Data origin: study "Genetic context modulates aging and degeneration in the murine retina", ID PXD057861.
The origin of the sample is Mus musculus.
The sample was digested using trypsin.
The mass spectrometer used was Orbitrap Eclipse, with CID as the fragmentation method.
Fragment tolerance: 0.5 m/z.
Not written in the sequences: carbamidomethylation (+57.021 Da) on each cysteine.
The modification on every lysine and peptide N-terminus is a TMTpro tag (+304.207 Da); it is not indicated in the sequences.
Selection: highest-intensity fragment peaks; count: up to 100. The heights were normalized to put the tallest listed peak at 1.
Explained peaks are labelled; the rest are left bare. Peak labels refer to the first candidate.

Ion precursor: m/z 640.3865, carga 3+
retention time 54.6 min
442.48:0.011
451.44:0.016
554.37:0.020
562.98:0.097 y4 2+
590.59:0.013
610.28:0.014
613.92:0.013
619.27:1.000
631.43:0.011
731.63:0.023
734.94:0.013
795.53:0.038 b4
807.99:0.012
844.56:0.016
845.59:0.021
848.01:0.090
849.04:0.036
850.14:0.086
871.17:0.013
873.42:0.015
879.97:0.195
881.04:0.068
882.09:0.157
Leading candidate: M(ox)EVDQLKK (90%)
Mods: oxidation on M1 | Monoisotopic mass: 1918.1379 Da | Explained intensity: 7% | Backbone bonds with an ion: 1 of 7 | From protein: Guanine nucleotide-binding protein G(T) subunit gamma-T1 (Gngt1, Q61012) | Protein's organism: Mus musculus | Precursor neutral mass: 1918.138 Da | Residues whose order the peaks leave open: M1-D4, Q5-K8